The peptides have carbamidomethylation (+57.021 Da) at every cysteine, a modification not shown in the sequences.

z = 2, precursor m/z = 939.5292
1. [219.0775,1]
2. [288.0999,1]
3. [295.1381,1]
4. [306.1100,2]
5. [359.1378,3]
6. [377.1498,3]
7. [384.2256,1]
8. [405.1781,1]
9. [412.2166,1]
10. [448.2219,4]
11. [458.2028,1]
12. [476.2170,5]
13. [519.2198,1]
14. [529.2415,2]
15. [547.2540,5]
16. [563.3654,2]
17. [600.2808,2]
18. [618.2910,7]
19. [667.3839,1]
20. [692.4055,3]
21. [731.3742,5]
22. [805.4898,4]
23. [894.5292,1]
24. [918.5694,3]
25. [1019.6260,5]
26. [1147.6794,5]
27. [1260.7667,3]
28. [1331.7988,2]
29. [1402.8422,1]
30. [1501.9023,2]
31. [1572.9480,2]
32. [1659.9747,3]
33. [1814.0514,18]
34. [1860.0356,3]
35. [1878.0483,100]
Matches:
* M(ox)ASAVAAIQTLLEFLKR	almost certain, 99%
Elemental formula: C84H144N22O24S; Calculated monoisotopic mass: 1877.0445 Da; Explained intensity: 87%; Bonds covered: 12 of 16; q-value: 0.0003; Protein match: Translation initiation factor eIF2B subunit alpha (Eif2b1, Q99LC8); Position in protein: 20-36; Protein's organism: Mus musculus; Residues whose order the peaks leave open: M1-A2, F14-R17
Peak annotations:
m/z 1878.0483: precursor
m/z 618.2910: b7
m/z 1019.6260: y8
m/z 547.2540: b6
m/z 476.2170: b5
m/z 731.3742: b8
m/z 1147.6794: y9
m/z 448.2219: a5
m/z 805.4898: y6
m/z 1260.7667: y10
m/z 377.1498: b4
m/z 692.4055: y5
m/z 1659.9747: y15
m/z 918.5694: y7
m/z 359.1378: b4-H2O
m/z 563.3654: y4
m/z 306.1100: b3
m/z 1331.7988: y11
m/z 1572.9480: y14
m/z 1501.9023: y13
m/z 529.2415: b6-H2O
m/z 600.2808: b7-H2O
m/z 288.0999: b3-H2O
m/z 458.2028: b5-H2O
m/z 384.2256: internal AAIQ
m/z 412.2166: b5-CH4SO
m/z 1402.8422: y12
m/z 219.0775: b2

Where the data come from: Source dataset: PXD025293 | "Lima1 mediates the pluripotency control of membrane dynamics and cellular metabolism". The sample was prepared from Mus musculus. Recorded for this sample: treatment: proximity-dependent biotinylation of Lima1 interactors; extract: anti-biotin antibody enrichment of biotinylated peptides. Proteins were digested with trypsin. The instrument used was timsTOF Pro. Where isotope peaks gave a fragment's charge, it was converted to its singly charged m/z.